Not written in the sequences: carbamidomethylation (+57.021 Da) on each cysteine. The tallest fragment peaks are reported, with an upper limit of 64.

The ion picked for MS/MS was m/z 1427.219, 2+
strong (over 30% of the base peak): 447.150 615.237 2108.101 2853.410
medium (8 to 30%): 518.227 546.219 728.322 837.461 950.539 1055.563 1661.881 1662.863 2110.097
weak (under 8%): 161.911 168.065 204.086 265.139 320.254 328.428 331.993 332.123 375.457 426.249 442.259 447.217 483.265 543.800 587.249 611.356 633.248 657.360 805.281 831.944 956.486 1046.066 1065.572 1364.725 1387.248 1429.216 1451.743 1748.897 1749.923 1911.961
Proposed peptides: {"(pyro)-QGYDVSIPVYSPLSAEVDLPEKGPGPR": "99%"}
Intensity explained: 77% | Cleavages seen: 16 of 26 | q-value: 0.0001 | Organism: Homo sapiens
Ion assignments:
m/z 332.123: b3
m/z 426.249: y4
m/z 447.150: b4
m/z 483.265: y5
m/z 546.219: b5
m/z 611.356: y6
m/z 615.237: b6-H2O
m/z 633.248: b6
m/z 657.360: int PVYSPL
m/z 728.322: b7-H2O
m/z 837.461: y8
m/z 950.539: y9
m/z 956.486: y18 2+
m/z 1065.572: y10
m/z 1364.725: y13
m/z 1451.743: y14
m/z 1661.881: y16
m/z 1748.897: y17
m/z 1911.961: y18
m/z 2108.101: y20
m/z 2853.410: p

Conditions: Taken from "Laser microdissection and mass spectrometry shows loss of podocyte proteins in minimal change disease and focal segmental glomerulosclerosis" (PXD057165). The analysed material came from Homo sapiens. Sample conditions: material: kidney glomeruli (laser-microdissected, FFPE biopsy); clinical group: membranous nephropathy. Digestion was done with trypsin. The data come from Q Exactive.